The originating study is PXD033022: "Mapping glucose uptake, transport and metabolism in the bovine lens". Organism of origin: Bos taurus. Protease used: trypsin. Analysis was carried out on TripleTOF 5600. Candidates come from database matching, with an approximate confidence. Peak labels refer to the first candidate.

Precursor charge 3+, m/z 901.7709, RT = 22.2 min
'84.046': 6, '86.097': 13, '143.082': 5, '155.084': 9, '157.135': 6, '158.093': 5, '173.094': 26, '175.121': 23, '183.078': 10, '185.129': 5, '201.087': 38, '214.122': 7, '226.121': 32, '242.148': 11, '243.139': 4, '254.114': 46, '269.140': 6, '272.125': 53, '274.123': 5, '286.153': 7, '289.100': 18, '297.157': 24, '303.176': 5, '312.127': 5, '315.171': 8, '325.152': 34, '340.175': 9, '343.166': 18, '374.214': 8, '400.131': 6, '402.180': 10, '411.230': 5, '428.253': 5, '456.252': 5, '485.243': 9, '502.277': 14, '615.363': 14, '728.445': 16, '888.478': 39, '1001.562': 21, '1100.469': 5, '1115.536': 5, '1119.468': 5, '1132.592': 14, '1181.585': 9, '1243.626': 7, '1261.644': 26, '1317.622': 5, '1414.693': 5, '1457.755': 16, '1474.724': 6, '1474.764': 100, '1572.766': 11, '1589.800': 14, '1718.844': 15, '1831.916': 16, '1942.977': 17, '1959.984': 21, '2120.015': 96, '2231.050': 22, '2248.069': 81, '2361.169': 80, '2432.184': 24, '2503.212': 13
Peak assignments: 175.121 [y1+ +R], 303.176 [y2+ +Q], 374.214 [y3+ +A], 502.277 [y4+ +Q], 615.363 [y5+ +L], 728.445 [y6+ +L], 888.478 [y7+ +C[+57.0215]], 1001.562 [y8+ +I], 1132.592 [y9+ +M], 1261.644 [y10+ +E], 1474.764 [y12+ +GR], 1589.800 [y13+ +D], 1718.844 [y14+ +E], 1831.916 [y15+ +L], 1959.984 [y16+ +Q], 2120.015 [y17+ +C[+57.0215]], 2248.069 [y18+ +Q], 2361.169 [y19+ +L], 2432.184 [y20+ +A], 2503.212 [y21+ +A], 201.087 [b2+ +EA], 272.125 [b3+ +A], 343.166 [b4+ +A], 456.252 [b5+ +L], 158.093 [y1-NH3+], 286.153 [y2-NH3+], 485.243 [y4-NH3+], 1243.626 [y10-H2O+], 1457.755 [y12-NH3+], 1572.766 [y13-NH3+], 1942.977 [y16-NH3+], 2231.050 [y18-NH3+], 1115.536 [y18-H2O++], 183.078 [b2-H2O+], 254.114 [b3-H2O+], 325.152 [b4-H2O+], 173.094 [a2+], 315.171 [a4+], 428.253 [a5+], 143.082 [int. AA], 157.135 [int. AL-CO], 185.129 [int. AL], 274.123 [int. IC[+57.0215]], 289.100 [int. QC[+57.0215]], 402.180 [int. LQC[+57.0215]], 84.046 [imm E-H2O], 86.097 [imm L/I]
Best hit: EAAALQC[+57.0215]QLEDGREMIC[+57.0215]LLQAQR, almost certain, 99%
Molecular formula: C110H187N35O38S3
Share of listed intensity explained: 87%
Cleavages seen: 20 of 22
Protein match: Filensin (BFSP1, Q06002)
Location: 216-238
Organism: Bos taurus
Neutral mass: 2702.291 Da